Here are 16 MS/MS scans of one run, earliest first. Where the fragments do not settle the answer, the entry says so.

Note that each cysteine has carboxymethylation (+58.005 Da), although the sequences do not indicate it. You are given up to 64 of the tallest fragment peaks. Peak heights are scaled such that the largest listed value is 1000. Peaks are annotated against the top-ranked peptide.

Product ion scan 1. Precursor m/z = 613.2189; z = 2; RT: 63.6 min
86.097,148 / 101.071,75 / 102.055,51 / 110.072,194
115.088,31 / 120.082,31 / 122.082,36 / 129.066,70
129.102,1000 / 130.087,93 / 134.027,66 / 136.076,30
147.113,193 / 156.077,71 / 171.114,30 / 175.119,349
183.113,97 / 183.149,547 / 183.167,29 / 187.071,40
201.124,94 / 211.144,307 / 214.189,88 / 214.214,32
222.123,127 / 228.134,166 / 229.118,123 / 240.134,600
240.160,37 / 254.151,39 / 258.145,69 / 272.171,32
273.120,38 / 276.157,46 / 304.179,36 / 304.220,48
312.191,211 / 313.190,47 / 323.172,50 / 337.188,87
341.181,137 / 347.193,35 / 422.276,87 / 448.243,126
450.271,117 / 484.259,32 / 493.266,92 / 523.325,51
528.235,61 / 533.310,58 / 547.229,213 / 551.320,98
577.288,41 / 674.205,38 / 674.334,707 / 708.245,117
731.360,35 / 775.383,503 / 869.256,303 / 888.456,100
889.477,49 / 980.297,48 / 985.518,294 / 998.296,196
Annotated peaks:
175.119 → y1
547.229 → y4
708.245 → y5
869.256 → y6
998.296 → y7
129.066 → b2
228.134 → b3
980.297 → y7-H2O
101.071 → a2
102.055 → imm. E
Match: GAVECCPNCR, very strong

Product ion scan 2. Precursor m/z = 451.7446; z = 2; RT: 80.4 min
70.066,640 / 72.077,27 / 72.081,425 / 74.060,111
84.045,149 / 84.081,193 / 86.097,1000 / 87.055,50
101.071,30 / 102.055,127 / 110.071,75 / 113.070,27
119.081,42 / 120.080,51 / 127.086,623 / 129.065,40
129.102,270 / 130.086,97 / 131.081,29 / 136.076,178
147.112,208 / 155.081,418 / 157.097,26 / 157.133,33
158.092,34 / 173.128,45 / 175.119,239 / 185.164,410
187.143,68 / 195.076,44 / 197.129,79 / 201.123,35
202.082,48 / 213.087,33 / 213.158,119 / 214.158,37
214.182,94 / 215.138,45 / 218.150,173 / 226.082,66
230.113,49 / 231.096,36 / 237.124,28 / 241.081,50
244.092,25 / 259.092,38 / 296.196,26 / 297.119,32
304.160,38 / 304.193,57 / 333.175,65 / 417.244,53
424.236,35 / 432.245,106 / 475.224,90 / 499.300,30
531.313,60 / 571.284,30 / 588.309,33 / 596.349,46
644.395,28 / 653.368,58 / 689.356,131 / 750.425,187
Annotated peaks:
147.112 → y1
218.150 → y2
333.175 → y3
432.245 → y4
531.313 → y5
644.395 → y6
259.092 → b2
129.102 → y1-H2O
130.086 → y1-NH3
201.123 → y2-NH3
241.081 → b2-H2O
102.055 → a1
231.096 → a2
72.081 → imm. V
84.045 → imm. E-H2O
84.081 → imm. K-NH3
86.097 → imm. L/I
Match: EELVVDAK, very strong

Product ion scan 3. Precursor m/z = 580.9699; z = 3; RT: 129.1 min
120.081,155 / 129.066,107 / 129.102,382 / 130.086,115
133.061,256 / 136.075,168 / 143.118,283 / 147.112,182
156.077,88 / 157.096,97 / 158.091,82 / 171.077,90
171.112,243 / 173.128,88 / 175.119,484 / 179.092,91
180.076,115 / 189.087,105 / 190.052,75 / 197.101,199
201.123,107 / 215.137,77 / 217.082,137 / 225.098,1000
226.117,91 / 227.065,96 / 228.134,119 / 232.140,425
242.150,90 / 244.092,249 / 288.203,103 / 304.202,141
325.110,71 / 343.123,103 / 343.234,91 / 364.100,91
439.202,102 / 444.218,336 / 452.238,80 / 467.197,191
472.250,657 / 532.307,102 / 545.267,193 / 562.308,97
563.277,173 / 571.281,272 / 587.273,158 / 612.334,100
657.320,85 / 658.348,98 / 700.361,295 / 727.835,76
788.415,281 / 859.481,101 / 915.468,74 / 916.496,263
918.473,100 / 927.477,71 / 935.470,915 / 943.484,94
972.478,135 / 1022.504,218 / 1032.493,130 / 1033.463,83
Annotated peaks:
175.119 → y1
232.140 → y2
444.218 → y4
545.267 → y5
658.348 → y6
915.468 → y8
972.478 → y9
171.112 → b2
158.091 → y1-NH3
727.835 → y13-NH3++
143.118 → a2
Match: GLVQENKGEQLTPDGR, very strong

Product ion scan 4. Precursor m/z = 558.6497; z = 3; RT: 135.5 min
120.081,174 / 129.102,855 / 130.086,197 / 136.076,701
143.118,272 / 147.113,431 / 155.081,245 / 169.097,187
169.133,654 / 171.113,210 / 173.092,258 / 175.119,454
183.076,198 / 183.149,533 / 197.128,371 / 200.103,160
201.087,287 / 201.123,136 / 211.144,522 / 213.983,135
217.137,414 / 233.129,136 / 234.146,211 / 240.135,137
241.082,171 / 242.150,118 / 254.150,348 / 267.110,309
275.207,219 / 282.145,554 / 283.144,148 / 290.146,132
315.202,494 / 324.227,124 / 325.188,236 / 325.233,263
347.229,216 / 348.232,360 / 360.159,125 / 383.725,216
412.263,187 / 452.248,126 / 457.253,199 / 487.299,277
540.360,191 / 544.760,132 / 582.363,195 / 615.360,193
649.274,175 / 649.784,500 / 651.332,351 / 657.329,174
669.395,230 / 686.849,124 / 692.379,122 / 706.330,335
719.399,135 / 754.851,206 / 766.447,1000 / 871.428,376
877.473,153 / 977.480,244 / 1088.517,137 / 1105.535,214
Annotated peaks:
147.113 → y1
315.202 → y3
582.363 → y6
669.395 → y7
766.447 → y8
383.725 → y8++
129.102 → y1-H2O
130.086 → y1-NH3
201.123 → y2-NH3
877.473 → y9-NH3
240.135 → b2-NH3
120.081 → b2-H2O++
290.146 → b6-NH3++
692.379 → b7-NH3
242.150 → internal GLA
452.248 → internal PSGPL
Match: QKGPQGLAQPSGPLPAK, strong

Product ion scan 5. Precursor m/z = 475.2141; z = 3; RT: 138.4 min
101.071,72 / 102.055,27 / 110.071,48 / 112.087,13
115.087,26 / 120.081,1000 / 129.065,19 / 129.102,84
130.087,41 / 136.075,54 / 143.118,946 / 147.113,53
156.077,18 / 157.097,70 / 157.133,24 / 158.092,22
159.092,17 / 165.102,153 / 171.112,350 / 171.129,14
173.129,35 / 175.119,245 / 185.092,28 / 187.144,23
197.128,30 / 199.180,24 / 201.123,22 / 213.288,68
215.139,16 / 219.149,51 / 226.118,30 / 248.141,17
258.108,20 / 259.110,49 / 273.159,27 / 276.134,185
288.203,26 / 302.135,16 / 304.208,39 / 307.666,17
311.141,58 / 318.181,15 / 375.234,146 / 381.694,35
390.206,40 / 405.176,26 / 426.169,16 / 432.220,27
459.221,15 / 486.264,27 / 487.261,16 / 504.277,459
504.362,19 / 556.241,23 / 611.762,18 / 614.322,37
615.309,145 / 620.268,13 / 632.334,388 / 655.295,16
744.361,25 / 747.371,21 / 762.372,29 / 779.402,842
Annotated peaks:
175.119 → y1
311.141 → y4++
426.169 → y6++
556.241 → y8++
620.268 → y9++
185.092 → b2
158.092 → y1-NH3
302.135 → y4-H2O++
611.762 → y9-NH3++
157.097 → a2
101.071 → imm. Q
102.055 → imm. E
112.087 → imm. R-NH3
120.081 → imm. F
Match: SPQIFDDERCR, strong
Further peaks fit a co-eluting peptide: AVFQESIR, charge 2, m/z 475.26; its peaks: b2 171.112, y2 288.203, b3 318.181, y3 375.234, y4 504.277, y5 632.334, y6 779.402

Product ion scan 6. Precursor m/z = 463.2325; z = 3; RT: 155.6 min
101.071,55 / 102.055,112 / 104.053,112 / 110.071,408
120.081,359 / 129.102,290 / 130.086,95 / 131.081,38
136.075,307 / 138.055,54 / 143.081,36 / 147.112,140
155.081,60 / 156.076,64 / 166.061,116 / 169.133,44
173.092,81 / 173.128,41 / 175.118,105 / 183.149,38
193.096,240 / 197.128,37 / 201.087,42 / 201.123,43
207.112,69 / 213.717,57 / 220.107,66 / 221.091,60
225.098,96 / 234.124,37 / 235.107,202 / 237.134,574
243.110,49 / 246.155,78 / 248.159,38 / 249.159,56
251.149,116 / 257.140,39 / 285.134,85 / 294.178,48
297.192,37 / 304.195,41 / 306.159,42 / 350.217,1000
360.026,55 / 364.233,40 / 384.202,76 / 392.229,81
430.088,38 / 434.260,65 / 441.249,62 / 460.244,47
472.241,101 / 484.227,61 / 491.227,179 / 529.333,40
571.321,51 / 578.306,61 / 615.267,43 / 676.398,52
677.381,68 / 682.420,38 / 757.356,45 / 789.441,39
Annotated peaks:
147.112 → y1
131.081 → y2++
460.244 → y4
484.227 → b4
615.267 → b5
129.102 → y1-H2O
130.086 → y1-NH3
491.227 → b9-H2O++
101.071 → imm. Q
102.055 → imm. E
104.053 → imm. M
110.071 → imm. H
120.081 → imm. F
Match: HQAFMAELAQNK, moderate; else AESGGHATVSSEKK, very weak

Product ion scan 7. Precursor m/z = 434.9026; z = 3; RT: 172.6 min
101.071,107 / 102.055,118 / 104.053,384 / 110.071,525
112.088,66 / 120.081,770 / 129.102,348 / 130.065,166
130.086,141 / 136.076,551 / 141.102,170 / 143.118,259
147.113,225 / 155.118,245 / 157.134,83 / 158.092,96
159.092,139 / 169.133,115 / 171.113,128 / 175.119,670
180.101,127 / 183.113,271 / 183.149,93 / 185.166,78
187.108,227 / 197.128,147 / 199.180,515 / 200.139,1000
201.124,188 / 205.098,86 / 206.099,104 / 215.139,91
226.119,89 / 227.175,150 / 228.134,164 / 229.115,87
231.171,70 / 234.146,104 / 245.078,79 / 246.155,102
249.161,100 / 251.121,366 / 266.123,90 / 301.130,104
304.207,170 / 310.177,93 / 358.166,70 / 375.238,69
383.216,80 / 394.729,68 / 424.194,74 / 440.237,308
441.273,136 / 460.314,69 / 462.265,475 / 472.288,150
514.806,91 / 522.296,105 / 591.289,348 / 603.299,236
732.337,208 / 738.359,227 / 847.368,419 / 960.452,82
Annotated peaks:
175.119 → y1
375.238 → y3
462.265 → y4
158.092 → y1-NH3
249.161 → a2
101.071 → imm. Q
110.071 → imm. H
112.088 → imm. R-NH3
136.076 → imm. Y
159.092 → imm. W
Match: LYHQWLSTVR, strong

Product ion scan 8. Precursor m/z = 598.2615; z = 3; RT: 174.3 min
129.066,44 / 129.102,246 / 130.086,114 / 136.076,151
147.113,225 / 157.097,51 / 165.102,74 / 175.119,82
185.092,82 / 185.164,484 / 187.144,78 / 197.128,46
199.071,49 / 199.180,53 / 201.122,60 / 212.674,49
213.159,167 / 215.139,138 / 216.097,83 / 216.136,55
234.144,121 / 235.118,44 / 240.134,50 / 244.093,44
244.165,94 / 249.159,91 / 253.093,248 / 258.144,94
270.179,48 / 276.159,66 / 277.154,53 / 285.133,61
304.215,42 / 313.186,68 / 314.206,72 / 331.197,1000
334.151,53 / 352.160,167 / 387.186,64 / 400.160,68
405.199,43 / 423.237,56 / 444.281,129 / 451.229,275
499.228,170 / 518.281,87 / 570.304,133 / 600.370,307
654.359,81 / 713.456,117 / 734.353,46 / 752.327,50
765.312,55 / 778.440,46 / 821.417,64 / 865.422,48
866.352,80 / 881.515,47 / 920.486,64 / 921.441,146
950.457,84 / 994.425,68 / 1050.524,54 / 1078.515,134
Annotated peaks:
147.113 → y1
276.159 → y2
405.199 → y3
518.281 → y4
778.440 → y6
244.093 → b2
129.102 → y1-H2O
130.086 → y1-NH3
258.144 → y2-H2O
387.186 → y3-H2O
216.097 → a2
Match: NEECDHTQFLIEEK, strong

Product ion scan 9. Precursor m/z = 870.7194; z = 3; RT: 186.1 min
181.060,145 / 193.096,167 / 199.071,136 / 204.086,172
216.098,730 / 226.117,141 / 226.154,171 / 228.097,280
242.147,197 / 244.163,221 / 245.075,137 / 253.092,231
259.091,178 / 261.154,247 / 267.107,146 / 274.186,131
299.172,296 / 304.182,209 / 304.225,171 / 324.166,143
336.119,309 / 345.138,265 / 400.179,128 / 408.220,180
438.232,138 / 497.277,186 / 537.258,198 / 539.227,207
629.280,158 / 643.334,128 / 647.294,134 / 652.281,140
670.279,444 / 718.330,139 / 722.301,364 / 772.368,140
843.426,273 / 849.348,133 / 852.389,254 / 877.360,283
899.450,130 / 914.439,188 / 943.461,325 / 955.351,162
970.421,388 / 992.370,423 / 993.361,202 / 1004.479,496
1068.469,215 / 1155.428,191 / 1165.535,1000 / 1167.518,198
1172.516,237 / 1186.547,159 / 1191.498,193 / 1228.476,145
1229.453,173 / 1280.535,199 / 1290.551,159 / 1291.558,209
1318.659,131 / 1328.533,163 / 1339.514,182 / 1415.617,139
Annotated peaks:
244.163 → y2
643.334 → y6
772.368 → y7
843.426 → y8
914.439 → y9
1172.516 → y11
539.227 → b9++
670.279 → b11++
226.154 → y2-H2O
324.166 → b3-NH3
Match: RPSPHDEEEFDVEEAAEAQAEPK, weak
Further peaks fit a co-eluting peptide: SQEEPKDTFEHDPSESIDEFNK, charge 3, m/z 870.05; its peaks: y2 261.154, b3 345.138, y3 408.220, y4 537.258, y9 1068.469, b10 1191.498

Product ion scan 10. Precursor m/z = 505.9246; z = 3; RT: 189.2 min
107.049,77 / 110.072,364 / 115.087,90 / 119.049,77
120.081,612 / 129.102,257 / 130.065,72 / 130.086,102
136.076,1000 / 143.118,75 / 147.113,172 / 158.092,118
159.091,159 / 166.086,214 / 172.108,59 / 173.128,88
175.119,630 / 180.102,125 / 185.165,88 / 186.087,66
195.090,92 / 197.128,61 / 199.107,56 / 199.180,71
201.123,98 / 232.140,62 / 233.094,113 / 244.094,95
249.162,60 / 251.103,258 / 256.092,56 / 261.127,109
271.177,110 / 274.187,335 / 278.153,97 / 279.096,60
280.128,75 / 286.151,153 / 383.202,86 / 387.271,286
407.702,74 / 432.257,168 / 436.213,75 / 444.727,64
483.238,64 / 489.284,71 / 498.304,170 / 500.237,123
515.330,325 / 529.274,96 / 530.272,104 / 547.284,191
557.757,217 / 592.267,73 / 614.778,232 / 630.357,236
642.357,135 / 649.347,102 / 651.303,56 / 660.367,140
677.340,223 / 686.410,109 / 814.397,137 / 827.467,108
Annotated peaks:
175.119 → y1
444.727 → y7++
436.213 → b7++
557.757 → b9++
614.778 → b10++
158.092 → y1-NH3
271.177 → y2-NH3
500.237 → precursor-NH3+++
Match: QQLEESRNENLR, strong

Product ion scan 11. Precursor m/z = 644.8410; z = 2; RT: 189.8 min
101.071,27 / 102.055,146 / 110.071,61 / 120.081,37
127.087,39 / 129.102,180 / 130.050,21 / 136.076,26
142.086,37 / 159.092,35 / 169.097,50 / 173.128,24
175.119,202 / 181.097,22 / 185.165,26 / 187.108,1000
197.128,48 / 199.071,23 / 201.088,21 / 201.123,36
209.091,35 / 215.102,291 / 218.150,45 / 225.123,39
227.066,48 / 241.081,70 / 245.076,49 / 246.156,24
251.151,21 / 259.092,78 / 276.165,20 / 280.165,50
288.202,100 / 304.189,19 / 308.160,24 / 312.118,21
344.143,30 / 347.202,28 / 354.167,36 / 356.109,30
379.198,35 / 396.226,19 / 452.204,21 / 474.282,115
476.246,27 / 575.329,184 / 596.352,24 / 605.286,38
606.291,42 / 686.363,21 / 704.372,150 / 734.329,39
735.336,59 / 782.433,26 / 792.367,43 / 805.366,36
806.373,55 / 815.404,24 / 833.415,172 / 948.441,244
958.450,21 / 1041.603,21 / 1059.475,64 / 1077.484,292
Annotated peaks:
218.150 → y2
596.352 → y5
782.433 → y6
209.091 → b2
308.160 → b3
379.198 → b4
958.450 → b8
201.123 → y2-NH3
181.097 → a2
280.165 → a3
101.071 → imm. Q
110.071 → imm. H
159.092 → imm. W
Match: [Gln->pyro-Glu]-QPVAQWHQLKA, strong

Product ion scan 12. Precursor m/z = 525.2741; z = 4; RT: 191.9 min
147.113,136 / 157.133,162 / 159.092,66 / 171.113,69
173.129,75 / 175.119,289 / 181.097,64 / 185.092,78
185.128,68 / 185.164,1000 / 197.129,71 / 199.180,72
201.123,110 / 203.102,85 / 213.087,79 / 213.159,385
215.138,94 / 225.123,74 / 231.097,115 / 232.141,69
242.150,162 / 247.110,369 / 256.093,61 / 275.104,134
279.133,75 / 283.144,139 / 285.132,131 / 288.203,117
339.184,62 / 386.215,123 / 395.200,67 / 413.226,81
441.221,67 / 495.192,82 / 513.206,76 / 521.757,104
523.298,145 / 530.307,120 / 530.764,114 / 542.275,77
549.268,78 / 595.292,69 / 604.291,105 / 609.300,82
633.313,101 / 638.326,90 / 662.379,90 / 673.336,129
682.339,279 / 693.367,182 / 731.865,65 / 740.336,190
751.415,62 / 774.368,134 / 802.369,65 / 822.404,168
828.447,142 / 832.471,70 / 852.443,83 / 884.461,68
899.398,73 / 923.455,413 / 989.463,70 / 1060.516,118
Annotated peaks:
147.113 → y1
523.298 → y4
638.326 → y5
751.415 → y6
774.368 → y13++
213.159 → b2
185.164 → a2
Match: LVLQPPSNMHETLDGYRK, strong

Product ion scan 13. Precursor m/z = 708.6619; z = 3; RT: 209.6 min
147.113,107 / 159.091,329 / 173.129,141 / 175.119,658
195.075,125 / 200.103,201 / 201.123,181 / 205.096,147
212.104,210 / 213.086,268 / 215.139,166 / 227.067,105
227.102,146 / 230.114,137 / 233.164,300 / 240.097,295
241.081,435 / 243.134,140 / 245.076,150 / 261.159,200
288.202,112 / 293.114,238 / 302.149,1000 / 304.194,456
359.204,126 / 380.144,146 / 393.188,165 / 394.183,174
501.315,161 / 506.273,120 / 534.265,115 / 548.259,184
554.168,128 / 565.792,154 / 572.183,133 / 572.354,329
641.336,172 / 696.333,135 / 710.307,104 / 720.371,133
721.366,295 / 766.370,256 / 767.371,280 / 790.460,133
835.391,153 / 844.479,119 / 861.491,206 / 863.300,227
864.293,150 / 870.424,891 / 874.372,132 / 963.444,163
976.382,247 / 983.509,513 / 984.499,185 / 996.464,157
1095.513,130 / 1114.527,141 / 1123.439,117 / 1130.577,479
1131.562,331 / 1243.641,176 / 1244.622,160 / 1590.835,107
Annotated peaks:
175.119 → y1
288.202 → y2
501.315 → y4
572.354 → y5
870.424 → y7
983.509 → y8
1130.577 → y9
565.792 → y9++
240.097 → b2-H2O
241.081 → b2-NH3
572.183 → b5-NH3
863.300 → b7-H2O
864.293 → b7-NH3
976.382 → b8-H2O
230.114 → a2
380.144 → internal SYE
Match: QEEDSYEIFICHANVIR, very strong

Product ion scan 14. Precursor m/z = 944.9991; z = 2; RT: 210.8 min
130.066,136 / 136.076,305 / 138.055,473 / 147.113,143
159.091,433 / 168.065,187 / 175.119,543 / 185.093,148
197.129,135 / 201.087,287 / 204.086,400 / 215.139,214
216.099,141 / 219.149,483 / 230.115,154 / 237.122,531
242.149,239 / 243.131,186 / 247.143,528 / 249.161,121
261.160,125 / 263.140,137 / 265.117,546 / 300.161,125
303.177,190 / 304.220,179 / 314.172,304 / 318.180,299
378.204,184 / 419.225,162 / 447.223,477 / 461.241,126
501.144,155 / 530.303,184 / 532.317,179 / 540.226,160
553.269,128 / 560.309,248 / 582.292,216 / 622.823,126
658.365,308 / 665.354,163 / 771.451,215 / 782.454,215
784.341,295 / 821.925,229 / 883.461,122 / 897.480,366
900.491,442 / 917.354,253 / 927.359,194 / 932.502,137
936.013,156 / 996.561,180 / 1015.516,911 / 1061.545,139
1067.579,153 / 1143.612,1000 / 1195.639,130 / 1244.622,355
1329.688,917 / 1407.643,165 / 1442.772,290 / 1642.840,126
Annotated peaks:
175.119 → y1
303.177 → y2
530.303 → y4
658.365 → y5
771.451 → y6
900.491 → y7
1015.516 → y8
1143.612 → y9
1329.688 → y10
665.354 → y10++
1442.772 → y11
1642.840 → y13
821.925 → y13++
247.143 → b2
318.180 → b3
447.223 → b4
560.309 → b5
883.461 → y7-NH3
219.149 → a2
419.225 → a4
201.087 → internal AE
215.139 → internal EL-CO
242.149 → internal IQ
243.131 → internal EL
314.172 → internal AEL
159.091 → imm. W
Match: FVAELWKDEIQNIQR, very strong

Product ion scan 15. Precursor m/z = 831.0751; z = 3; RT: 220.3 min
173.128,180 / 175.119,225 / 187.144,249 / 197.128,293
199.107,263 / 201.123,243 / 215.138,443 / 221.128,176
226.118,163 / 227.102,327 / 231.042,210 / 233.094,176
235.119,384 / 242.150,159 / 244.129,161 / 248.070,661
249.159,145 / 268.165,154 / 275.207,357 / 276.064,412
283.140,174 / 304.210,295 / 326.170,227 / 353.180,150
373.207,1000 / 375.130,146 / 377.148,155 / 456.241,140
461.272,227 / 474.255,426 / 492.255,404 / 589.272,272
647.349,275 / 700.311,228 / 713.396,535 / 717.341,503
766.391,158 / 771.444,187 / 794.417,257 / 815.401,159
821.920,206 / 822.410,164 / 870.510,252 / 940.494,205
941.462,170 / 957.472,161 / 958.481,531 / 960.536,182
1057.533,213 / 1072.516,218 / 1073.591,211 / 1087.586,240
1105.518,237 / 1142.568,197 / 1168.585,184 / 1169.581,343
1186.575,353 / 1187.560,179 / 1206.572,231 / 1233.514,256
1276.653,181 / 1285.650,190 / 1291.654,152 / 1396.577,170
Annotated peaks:
373.207 → y3
474.255 → y4
717.341 → y6
958.481 → y8
1105.518 → y9
1206.572 → y10
215.138 → b2
1057.533 → b9
1186.575 → b10
1285.650 → b11
456.241 → y4-H2O
700.311 → y6-NH3
941.462 → y8-NH3
1142.568 → y10-CH4SO
197.128 → b2-H2O
326.170 → b3-H2O
187.144 → a2
377.148 → internal TM[Oxidation]Q
Match: ITELDKDLEEVTM[Oxidation]QLQDTPEK, very strong

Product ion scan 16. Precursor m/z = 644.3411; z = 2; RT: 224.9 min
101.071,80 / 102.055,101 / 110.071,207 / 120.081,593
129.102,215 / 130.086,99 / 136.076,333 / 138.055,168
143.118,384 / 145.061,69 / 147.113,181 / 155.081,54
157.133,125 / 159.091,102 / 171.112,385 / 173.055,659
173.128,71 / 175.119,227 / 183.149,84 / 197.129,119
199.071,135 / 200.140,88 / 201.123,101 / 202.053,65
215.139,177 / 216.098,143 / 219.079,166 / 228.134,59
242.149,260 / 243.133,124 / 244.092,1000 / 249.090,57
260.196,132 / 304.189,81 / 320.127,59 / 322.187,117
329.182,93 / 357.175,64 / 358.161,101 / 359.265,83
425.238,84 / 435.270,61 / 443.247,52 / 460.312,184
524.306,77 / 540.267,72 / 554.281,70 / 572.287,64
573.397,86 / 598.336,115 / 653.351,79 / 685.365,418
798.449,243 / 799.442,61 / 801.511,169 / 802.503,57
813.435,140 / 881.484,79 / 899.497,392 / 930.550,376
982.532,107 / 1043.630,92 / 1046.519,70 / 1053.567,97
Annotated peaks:
175.119 → y1
322.187 → y2
435.270 → y3
598.336 → y4
685.365 → y5
798.449 → y6
899.497 → y7
171.112 → b2
242.149 → b3
881.484 → y7-H2O
982.532 → y8-CH4SO
1053.567 → y9-CH4SO
143.118 → a2
320.127 → internal AM[Oxidation]T
120.081 → imm. F
136.076 → imm. Y
Match: GLAM[Oxidation]TLSYLFR, very strong
Further peaks fit a co-eluting peptide: DGAIEDIITVIK, charge 2, m/z 643.87; its peaks: y1 147.113, b2 173.055, b3 244.092, y2 260.196, b4 357.175, y3 359.265, y4 460.312, y5 573.397, y7 801.511, y8 930.550, y9 1043.630

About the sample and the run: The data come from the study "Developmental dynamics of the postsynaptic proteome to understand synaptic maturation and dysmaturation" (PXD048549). Species listed for the study: Callithrix jacchus and Mus musculus. Conditions of this sample: health: normal; time: adult; extract: postsynaptic density fraction. Digestion protease: trypsin. Fragmentation: HCD; instrument: Q Exactive HF-X.